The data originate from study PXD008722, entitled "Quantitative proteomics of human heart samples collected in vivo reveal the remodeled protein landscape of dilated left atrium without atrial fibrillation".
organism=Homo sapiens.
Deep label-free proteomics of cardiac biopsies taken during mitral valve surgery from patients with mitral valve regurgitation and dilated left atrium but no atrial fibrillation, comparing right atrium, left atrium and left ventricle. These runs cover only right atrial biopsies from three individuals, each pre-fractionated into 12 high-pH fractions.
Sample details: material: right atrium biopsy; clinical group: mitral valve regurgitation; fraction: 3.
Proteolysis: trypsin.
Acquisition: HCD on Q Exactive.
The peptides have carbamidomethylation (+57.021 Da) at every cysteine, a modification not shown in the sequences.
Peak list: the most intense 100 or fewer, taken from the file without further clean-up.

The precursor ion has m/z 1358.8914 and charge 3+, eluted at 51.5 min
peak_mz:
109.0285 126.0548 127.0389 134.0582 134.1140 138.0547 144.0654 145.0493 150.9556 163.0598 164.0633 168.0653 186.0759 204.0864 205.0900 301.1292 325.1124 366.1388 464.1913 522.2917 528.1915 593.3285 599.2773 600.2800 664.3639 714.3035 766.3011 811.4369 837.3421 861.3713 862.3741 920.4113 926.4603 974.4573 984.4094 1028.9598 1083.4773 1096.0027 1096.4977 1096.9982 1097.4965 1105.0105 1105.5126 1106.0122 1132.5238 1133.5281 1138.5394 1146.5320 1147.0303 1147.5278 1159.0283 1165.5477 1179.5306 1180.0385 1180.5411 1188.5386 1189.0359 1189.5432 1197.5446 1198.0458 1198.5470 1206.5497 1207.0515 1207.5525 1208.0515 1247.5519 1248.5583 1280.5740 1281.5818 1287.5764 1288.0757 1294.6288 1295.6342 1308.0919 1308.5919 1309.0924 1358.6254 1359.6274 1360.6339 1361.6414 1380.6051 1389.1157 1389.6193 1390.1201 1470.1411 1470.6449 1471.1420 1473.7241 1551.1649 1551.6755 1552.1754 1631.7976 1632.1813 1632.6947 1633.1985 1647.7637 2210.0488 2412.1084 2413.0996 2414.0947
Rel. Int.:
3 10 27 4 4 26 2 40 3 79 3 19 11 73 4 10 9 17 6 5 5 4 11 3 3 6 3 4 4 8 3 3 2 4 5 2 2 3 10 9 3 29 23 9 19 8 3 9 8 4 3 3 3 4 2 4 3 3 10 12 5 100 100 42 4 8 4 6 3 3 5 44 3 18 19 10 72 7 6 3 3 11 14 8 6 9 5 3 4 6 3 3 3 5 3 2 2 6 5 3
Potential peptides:
#1 YHYN(HexNAc2Hex9)GTLLDGTLFDSSYSR isolated at M+1: fairly high, 90%
Modified residues: an N-glycan of composition HexNAc2Hex9 on N4; Monoisotopic mass: 4072.6465 Da; Bond coverage: 10 of 18; Stretches of unproven order: Y1-H2, G5-T6, G10-T11, S15-R19
Ions assigned:
138.0547  HexNAc fragment
144.0654  HexNAc fragment
168.0653  HexNAc-2H2O
186.0759  HexNAc-H2O
204.0864  HexNAc
205.0900  HexNAc 13C
301.1292  b2
366.1388  HexHexNAc
464.1913  b3
528.1915  Hex2HexNAc
599.2773  y5
600.2800  y5 13C
714.3035  y6
861.3713  y7
862.3741  y7 13C
974.4573  y8
1105.0105  Y0++
1105.5126  Y0++ 13C
1106.0122  Y0++ 13C2
1132.5238  y10
1133.5281  y10 13C
1206.5497  Y1++
1207.0515  Y1++ 13C
1207.5525  Y1++ 13C2
1208.0515  Y1++ 13C3
1247.5519  y11
1248.5583  y11 13C
1308.0919  Y2++
1308.5919  Y2++ 13C
1309.0924  Y2++ 13C2
1389.1157  Y3++
1389.6193  Y3++ 13C
1390.1201  Y3++ 13C2
1470.1411  Y4++
1470.6449  Y4++ 13C
1471.1420  Y4++ 13C2
1473.7241  y13
1551.1649  Y5++
1551.6755  Y5++ 13C
1552.1754  Y5++ 13C2
1631.7976  y15
2412.1084  Y1
2413.0996  Y1 13C
2414.0947  Y1 13C2